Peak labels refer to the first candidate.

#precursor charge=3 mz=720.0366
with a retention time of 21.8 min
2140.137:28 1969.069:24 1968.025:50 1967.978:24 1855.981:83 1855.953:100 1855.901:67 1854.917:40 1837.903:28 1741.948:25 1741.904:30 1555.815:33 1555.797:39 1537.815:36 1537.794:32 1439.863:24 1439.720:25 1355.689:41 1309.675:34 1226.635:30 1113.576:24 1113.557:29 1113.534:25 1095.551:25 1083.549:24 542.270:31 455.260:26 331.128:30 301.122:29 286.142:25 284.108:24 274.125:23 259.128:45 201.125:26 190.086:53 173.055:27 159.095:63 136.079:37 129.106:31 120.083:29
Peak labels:
  1855.953 b15
  190.086 y2
  1355.689 b11
  1555.815 b13
  1537.794 b13-18
  542.270 b4
  331.128 int SQD
  1741.904 b14
  1226.635 b10
  1113.557 b9
  1837.903 b15-18
  173.055 y2-17
  1095.551 b9-18
  286.142 y3-17
Top hit: EQQRLKSQDLELSWNLNG, 0.90
Modified residues: none
Formula: C92H148N28O32
Monoisotopic mass: 2157.0814 Da
Matched intensity: 36%
Backbone bonds with an ion: 8 of 17
Taxon: Homo sapiens
Residues the ladder does not order: E1-R4, L5-D9, L12-S13, N17-G18

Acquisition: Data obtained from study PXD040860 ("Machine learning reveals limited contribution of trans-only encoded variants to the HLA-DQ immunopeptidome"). Sample source (organism): Homo sapiens. Sample details: run type: fraction series; strain: IHW09090; material: HLA-homozygous B lymphoblastoid cells; medium: RPMI with 15% fetal bovine serum and sodium pyruvate; extract: HLA-DQ-bound peptides (SPVL3 antibody affinity eluate); fraction: RP-HPLC fraction 23. Peptides analyzed as is, no protease digest. MS/MS acquired on TripleTOF 5600.